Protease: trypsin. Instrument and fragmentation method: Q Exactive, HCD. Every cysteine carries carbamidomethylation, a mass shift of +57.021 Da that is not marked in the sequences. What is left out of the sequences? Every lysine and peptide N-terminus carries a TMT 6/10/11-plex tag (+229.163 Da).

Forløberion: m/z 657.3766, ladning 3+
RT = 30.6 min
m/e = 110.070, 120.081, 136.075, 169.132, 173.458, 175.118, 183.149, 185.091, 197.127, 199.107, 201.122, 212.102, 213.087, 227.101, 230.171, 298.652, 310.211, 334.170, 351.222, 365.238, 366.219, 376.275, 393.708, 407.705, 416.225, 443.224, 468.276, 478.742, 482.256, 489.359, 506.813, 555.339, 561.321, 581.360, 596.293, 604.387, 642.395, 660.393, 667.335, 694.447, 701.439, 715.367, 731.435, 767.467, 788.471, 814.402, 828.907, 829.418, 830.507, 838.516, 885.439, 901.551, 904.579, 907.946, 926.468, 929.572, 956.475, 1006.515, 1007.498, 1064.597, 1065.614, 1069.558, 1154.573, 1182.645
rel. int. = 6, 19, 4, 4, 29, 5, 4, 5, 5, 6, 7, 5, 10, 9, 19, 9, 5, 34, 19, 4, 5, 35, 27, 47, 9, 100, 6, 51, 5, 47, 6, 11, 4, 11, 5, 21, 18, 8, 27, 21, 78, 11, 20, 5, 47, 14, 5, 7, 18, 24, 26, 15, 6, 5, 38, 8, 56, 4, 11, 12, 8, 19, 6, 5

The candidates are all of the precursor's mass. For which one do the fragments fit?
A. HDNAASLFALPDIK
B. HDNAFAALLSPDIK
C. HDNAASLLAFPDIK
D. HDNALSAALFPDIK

It's B: HDNAFAALLSPDIK.

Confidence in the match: high
Peak identities: {"376.275": "y1", "489.359": "y2", "604.387": "y3", "701.439": "y4", "351.222": "y4²⁺", "788.471": "y5", "901.551": "y6", "482.256": "b2", "596.293": "b3", "298.652": "b3²⁺", "667.335": "b4", "334.170": "b4²⁺", "814.402": "b5", "407.705": "b5²⁺", "885.439": "b6", "443.224": "b6²⁺", "956.475": "b7", "478.742": "b7²⁺", "1069.558": "b8", "1182.645": "b9", "185.091": "int SP", "201.122": "int LS", "213.087": "int PD", "110.070": "Imm-H", "120.081": "Imm-F", "230.171": "cleaved tag"}